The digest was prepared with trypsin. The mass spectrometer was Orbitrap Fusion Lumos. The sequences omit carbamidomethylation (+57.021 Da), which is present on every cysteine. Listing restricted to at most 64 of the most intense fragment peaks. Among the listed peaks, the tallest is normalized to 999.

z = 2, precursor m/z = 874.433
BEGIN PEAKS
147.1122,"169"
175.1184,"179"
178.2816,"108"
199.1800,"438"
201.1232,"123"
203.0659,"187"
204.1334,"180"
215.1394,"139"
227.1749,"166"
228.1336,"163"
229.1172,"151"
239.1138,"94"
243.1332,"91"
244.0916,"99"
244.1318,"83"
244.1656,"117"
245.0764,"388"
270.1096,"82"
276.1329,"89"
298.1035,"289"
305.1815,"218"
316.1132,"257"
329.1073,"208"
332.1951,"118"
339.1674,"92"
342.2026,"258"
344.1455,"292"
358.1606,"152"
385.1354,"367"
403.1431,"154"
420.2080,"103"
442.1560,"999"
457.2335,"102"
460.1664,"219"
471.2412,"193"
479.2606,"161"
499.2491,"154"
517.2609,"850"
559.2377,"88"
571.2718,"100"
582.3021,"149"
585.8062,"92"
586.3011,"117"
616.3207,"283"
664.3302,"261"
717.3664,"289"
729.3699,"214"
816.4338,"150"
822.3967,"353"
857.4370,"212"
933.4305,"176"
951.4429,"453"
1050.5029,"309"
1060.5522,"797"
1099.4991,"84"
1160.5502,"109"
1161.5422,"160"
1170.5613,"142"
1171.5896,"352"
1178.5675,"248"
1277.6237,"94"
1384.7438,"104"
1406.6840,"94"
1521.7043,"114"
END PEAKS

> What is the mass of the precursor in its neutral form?
Evaluating 2 × (m/z − 1.00728) gives 1746.851 Da.

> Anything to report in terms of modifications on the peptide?
No reportable modification.

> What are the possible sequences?
LVEEVQVEGTFPDGTK
Confidence in the match: fairly confident

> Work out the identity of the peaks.
147.1122	y1
270.1096	PDG internal
305.1815	y3
342.2026	b3
358.1606	VEE internal
420.2080	y4
471.2412	b4
499.2491	y5-H2O
517.2609	y5
664.3302	y6
822.3967	y8
933.4305	y9-H2O
951.4429	y9
1050.5029	y10
1160.5502	y11-H2O
1161.5422	y11-NH3
1178.5675	y11
1277.6237	y12
1406.6840	y13

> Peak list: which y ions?
y1, y3, y4, y5, y6, y8, y9, y10, y11, y12 and y13.

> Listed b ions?
b3 and b4.

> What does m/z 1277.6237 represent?
m/z 1277.6237 is assigned as y12, that is, the last 12 residues (VQVEGTFPDGTK), charge 1+.

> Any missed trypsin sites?
None were missed.